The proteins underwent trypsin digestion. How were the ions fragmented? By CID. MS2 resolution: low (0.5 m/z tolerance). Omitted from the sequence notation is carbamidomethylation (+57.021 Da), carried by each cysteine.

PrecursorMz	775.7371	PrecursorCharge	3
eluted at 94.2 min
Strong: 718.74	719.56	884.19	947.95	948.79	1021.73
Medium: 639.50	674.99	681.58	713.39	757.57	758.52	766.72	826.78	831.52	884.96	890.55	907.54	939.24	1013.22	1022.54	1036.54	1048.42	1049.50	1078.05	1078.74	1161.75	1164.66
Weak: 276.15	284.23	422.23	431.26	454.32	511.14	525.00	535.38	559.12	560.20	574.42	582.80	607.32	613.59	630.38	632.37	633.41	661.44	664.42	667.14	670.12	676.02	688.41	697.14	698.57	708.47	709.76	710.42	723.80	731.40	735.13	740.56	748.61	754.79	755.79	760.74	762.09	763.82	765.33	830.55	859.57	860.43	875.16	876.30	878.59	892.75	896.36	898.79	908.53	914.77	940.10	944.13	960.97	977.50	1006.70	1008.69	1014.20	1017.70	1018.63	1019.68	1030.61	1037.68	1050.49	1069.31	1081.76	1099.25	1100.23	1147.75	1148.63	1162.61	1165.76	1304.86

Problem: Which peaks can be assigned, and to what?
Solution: 422.23 y3 +FKK; 535.38 y4 +L; 664.42 y5 +E; 907.54 y7 +NE; 454.32 y7(2+); 1036.54 y8 +E; 1164.66 y9 +Q; 639.50 y10(2+) +L; 674.99 y11(2+) +A; 718.74 y12(2+) +S; 826.78 y14(2+) +TD; 884.19 y15(2+) +D; 947.95 y16(2+) +K; 1021.73 y17(2+) +F; 681.58 y17(3+); 1078.05 y18(2+) +I; 284.23 b3 +GII; 431.26 b4 +F; 890.55 b8; 977.50 b9 +S; 525.00 b10(2+) +A; 1161.75 b11 +L; 831.52 b15(2+); 1018.63 y8-18; 1030.61 b10-18; 908.53 y7 isotope; 1037.68 y8 isotope; 1162.61 b11 isotope; 1165.76 y9 isotope

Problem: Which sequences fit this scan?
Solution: GIIFKDTDSALQENEELFKK (very high)

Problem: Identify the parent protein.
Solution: Iron-sulfur cluster assembly SufBD family protein SAV0846 (SAV0846, Q99VF9), residues 140 to 159.